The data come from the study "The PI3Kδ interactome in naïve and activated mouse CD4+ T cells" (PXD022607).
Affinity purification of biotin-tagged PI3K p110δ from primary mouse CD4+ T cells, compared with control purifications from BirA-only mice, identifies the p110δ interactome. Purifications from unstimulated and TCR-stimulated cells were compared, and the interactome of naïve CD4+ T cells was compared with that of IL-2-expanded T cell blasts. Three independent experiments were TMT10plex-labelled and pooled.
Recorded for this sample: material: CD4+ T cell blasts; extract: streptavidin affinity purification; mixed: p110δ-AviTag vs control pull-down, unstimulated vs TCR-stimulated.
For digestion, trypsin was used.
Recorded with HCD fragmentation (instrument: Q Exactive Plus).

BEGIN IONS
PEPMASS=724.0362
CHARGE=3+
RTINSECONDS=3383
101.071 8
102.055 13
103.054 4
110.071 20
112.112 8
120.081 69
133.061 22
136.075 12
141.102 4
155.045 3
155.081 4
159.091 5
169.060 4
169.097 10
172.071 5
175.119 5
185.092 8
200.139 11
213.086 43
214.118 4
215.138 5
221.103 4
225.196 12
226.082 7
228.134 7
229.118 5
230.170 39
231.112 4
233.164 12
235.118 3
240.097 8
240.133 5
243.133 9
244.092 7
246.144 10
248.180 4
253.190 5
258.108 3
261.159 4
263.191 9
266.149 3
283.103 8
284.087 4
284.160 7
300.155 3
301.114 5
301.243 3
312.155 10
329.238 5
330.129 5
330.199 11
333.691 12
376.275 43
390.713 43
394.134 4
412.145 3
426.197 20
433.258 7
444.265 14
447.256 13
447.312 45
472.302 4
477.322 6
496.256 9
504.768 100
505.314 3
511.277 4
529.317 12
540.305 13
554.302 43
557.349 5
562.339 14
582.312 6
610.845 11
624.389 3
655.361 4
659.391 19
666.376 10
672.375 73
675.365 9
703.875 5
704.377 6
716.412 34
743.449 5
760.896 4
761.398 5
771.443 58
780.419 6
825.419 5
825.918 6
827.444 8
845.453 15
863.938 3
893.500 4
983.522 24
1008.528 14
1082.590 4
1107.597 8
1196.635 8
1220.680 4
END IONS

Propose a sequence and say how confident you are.
[+229.1629]-LGEHNIDVLEGNEQFIN (99%)

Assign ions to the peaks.
- 101.071: Q immonium
- 102.055: E immonium
- 110.071: H immonium
- 120.081: F immonium
- 133.061: y1
- 228.134: y2-H2O
- 229.118: y2-NH3
- 230.170: cleaved tag
- 246.144: y2
- 283.103: int EGN-H2O
- 300.155: int LEG
- 301.114: int EGN
- 333.691: b4²⁺
- 390.713: b5²⁺
- 447.256: b6²⁺
- 496.256: b7-NH3²⁺
- 504.768: b7²⁺
- 529.317: b3
- 554.302: b8²⁺
- 610.845: b9²⁺
- 666.376: b4
- 675.365: b10²⁺
- 703.875: b11²⁺
- 704.377: b11²⁺+i
- 760.896: b12²⁺
- 761.398: b12²⁺+i
- 780.419: b5
- 825.419: b13²⁺
- 825.918: b13²⁺+i
- 893.500: b6
- 1008.528: b7
- 1107.597: b8
- 1220.680: b9

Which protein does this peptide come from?
Trypsin (P00761, Sus scrofa), residues 58 to 74.